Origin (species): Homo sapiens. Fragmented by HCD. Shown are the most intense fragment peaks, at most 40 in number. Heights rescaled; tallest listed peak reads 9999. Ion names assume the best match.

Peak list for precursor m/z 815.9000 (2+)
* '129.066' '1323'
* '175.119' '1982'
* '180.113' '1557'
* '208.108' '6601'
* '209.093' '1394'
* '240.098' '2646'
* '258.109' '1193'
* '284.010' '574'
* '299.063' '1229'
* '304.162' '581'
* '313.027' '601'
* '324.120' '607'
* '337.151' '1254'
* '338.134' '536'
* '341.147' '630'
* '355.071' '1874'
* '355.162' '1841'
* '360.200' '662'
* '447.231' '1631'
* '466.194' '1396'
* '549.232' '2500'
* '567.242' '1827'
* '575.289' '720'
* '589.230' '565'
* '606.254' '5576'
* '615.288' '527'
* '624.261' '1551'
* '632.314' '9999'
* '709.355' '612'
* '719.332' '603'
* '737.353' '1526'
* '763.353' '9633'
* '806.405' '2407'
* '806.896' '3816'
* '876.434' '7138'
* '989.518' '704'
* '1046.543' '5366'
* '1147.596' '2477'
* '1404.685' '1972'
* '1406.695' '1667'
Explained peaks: y1 +R at 175.12; y4 +GGA at 360.20; y5 +S at 447.23; y7 +GA at 575.29; y8 +G at 632.31; y9 +M at 763.35; y10 +L at 876.43; y11 +L at 989.52; y12 +G at 1046.54; y13 +T at 1147.60; y15 +EQ at 1404.69; b3 +QPE at 355.16; y8-NH3 at 615.29; b2-H2O at 208.11; b2-NH3 at 209.09; b3-H2O at 337.15; b3-NH3 at 338.13; b4-NH3 at 466.19; b5-NH3 at 567.24; b6-NH3 at 624.26; b7-NH3 at 737.35; precursor-H2O^2+ at 806.41; precursor-NH3^2+ at 806.90; internal GA at 129.07; internal EQ-H2O at 240.10; internal EQ at 258.11
Best hit: QPEQTGLLMGGASGGAR at M+1, very likely, 90%
Mods: none
Elemental formula: C66H112N22O24S
Calculated monoisotopic mass: 1628.7941 Da
Explained intensity: 79%
Bond coverage: 12 of 16
Organism: Homo sapiens